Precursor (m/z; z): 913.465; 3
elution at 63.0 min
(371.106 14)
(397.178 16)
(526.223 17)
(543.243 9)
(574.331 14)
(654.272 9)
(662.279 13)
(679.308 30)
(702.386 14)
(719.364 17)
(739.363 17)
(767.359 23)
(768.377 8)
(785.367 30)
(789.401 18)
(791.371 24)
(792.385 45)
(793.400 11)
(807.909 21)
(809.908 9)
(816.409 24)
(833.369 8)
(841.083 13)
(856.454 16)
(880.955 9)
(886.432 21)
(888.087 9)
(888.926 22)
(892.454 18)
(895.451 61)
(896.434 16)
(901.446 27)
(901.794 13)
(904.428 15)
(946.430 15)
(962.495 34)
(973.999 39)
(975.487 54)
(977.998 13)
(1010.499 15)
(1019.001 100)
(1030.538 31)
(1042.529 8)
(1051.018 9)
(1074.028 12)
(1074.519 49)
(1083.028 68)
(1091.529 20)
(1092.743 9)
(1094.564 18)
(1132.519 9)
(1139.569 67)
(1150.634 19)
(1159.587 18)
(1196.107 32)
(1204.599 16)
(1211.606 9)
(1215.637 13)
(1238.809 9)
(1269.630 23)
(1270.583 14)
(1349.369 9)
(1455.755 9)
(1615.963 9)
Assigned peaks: 679.31 y5, 792.39 y6, 962.50 y8, 1091.53 y9, 809.91 y13++, 975.49 y16++, 1019.00 y17++, 1083.03 y18++, 1139.57 y19++, 1196.11 y20++, 1269.63 y21++, 574.33 b5, 702.39 b6, 974.00 b17++, 1030.54 b18++, 1094.56 b19++, 662.28 y5-NH3, 1074.52 y9-NH3, 1010.50 y17-NH3++, 1074.03 y18-H2O++
Putative IDs:
1. VTM(+15.99)ILQSPSFREELEGLIQEQM(+15.99)K, 0.99
Protein's organism: Homo sapiens

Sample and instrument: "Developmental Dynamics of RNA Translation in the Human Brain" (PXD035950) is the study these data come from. Sample organism: Homo sapiens. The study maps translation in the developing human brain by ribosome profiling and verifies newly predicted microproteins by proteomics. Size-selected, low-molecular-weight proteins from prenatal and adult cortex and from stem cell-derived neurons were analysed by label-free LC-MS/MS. Size-selected gel bands cut and in-gel trypsin digested; peptides extracted with acetonitrile/formic acid; nano reverse-phase C18 LC (2.6 µm beads, 30 cm) gradient; LTQ Orbitrap Velos Pro data-dependent MS/MS, label-free. The sample: material: cerebral cortex; time: adult. Protein cleavage by trypsin. Acquisition: CID on LTQ Orbitrap Velos.